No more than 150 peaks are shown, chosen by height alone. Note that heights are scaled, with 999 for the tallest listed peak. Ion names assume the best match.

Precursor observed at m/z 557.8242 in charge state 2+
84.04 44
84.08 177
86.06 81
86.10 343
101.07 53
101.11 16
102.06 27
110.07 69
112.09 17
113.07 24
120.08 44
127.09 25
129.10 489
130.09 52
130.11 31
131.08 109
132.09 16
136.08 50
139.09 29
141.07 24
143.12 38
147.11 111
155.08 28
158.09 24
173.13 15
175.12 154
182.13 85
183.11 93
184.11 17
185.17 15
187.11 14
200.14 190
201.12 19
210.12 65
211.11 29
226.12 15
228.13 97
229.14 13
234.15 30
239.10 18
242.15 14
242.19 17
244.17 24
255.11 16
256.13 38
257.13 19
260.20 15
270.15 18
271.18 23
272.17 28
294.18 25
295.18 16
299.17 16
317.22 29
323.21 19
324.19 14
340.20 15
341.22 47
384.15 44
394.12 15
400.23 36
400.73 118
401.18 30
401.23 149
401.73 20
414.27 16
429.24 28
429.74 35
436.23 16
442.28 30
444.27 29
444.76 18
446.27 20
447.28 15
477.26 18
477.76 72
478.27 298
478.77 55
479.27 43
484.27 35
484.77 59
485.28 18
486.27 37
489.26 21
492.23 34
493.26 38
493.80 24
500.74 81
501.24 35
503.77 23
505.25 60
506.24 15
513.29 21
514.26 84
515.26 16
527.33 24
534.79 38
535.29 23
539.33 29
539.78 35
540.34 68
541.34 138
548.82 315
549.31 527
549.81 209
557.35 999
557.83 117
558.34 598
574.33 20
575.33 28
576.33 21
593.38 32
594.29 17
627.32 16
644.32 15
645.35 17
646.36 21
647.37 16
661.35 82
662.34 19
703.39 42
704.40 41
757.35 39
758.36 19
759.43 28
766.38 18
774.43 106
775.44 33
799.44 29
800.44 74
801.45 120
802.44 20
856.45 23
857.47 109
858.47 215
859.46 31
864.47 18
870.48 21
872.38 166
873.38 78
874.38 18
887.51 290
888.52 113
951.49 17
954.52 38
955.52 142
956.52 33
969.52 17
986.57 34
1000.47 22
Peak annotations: parent-NH3²⁺ = 549.31, y1-H2O = 129.10, imm(L/I) = 86.10, parent-H2O²⁺ = 548.82, y7 = 887.51, parent-NH3²⁺ M+1 = 549.81, a2 = 200.14, imm(K-NH3) = 84.08, parent²⁺ = 557.83, y7 M+1 = 888.52, y1 = 147.11, y6 = 774.43, b2 = 228.13, y5 = 661.35, b2-H2O = 210.12, y4 = 505.25, b8²⁺ = 484.77, a1 = 101.07, y1-NH3 = 130.09, b3 = 341.22, imm(Q-NH3) = 84.04, y6 M+1 = 775.44, b5-NH3 = 593.38, y1-H2O M+1 = 130.11, y2 = 234.15, y7²⁺ = 444.27, b2-NH3 = 211.11, y8²⁺ = 493.80, b3-H2O = 323.21, y5 M+1 = 662.34, b8²⁺ M+1 = 485.28, b7-NH3 = 864.47, imm(R-NH3) = 112.09, imm(K) = 101.11, y5-NH3 = 644.32, b3-NH3 = 324.19, b2 M+1 = 229.14
Candidate sequences:
* QVLIRPC(pam)SK | fair
Observed mass: 1113.634 Da

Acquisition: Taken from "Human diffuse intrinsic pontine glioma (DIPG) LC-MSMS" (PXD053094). The analysed material came from Homo sapiens. Sample details: material: anti-Flag immunoprecipitate from whole-cell lysate; extract: Flag affinity pull-down, SDS-PAGE gel bands. Proteolysis: trypsin. Spectra from Q Exactive HF, fragmentation method HCD.